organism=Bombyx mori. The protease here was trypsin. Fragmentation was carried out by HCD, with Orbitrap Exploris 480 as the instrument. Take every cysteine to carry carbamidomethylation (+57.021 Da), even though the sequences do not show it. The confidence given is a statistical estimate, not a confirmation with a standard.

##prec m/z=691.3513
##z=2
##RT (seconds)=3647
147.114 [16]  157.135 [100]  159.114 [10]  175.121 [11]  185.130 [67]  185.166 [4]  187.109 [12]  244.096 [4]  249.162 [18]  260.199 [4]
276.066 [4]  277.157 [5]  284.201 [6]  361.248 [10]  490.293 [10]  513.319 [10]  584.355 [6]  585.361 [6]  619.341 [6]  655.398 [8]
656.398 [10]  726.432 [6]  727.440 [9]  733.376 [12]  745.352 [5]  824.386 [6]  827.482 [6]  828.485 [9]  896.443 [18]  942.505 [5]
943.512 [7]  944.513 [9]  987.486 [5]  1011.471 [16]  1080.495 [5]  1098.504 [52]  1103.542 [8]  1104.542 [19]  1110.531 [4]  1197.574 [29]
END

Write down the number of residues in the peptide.
Its length is 12 residues.

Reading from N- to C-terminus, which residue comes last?
Lysine, written K.

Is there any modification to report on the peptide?
No reportable modification.

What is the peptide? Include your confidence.
AIVSDYNEETLK
Chance of being right: 0.99

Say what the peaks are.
{"y1": 147.114, "y2": 260.199, "y3": 361.248, "y4": 490.293, "y6": 733.376, "y7": 896.443, "y8": 1011.471, "y9": 1098.504, "y10": 1197.574, "b2": 185.130, "b3": 284.201, "y9-H2O": 1080.495, "b7-H2O": 745.352, "a2": 157.135, "VS-CO internal": 159.114, "VS internal": 187.109, "NE internal": 244.096}

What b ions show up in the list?
b2 and b3.

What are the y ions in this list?
y1, y2, y3, y4, y6, y7, y8, y9 and y10.